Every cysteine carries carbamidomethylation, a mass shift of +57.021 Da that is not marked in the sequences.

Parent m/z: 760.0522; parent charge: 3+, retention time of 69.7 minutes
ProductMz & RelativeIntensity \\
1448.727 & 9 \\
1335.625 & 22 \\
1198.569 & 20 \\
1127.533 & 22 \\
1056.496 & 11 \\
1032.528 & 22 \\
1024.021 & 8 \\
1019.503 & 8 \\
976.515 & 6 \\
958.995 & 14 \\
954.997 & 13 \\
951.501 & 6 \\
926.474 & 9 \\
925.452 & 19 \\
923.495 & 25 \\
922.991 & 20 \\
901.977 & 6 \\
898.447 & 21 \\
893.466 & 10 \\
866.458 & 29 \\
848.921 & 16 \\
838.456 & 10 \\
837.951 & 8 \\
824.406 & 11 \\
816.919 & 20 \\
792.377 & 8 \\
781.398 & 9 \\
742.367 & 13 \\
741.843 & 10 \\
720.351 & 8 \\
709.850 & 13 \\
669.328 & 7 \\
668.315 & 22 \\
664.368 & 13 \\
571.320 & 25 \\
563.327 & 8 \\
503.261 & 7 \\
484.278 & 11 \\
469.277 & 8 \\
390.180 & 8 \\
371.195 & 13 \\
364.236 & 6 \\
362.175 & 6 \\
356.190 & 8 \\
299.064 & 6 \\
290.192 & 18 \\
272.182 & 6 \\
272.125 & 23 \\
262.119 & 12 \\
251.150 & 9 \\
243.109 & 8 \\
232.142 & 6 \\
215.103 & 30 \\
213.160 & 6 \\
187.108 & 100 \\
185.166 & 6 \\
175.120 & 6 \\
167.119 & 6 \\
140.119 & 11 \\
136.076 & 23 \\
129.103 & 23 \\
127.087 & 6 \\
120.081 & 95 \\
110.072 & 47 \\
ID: DVFNQLLIHAAMTCTSSVHK[Label:13C(6)] [0.99]
Formula: C92[13C]6H158N28O30S2
Calculated mass: 2277.1341 Da
Explained intensity: 59%
Bonds covered: 15 of 19
Source protein: Tetratricopeptide repeat protein 38 (Ttc38, A3KMP2)
Organism: Mus musculus
Matched peaks: 290.19 y2+; 563.33 y5+; 664.37 y6+; 824.41 y7+; 925.45 y8+; 1056.50 y9+; 1127.53 y10+; 1198.57 y11+; 1335.63 y12+; 668.32 y12++; 1448.73 y13+; 781.40 y14++; 837.95 y15++; 901.98 y16++; 959.00 y17++; 1032.53 y18++; 215.10 b2+; 362.18 b3+; 272.18 y2-H2O+; 893.47 y16-NH3++; 1024.02 y18-NH3++; 187.11 a2+; 243.11 NQ internal; 251.15 IH internal; 262.12 FN internal; 364.24 LIH internal; 390.18 FNQ internal; 469.28 NQLL internal; 503.26 FNQL internal; 110.07 immonium H; 120.08 immonium F; 838.46 y15++ isotope

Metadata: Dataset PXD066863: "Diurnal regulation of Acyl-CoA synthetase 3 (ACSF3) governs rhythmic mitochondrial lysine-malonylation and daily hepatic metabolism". Sample organism: Mus musculus. Sample conditions: material: liver; genotype: Acsf3 knockdown (sh-Acsf3); time: 21 hour; extract: anti-malonyl-lysine antibody enrichment; spike-in: heavy SILAC liver reference mix. Cleaved with trypsin. The peptide ions were fragmented by HCD; the mass spectrometer was Orbitrap Exploris 480.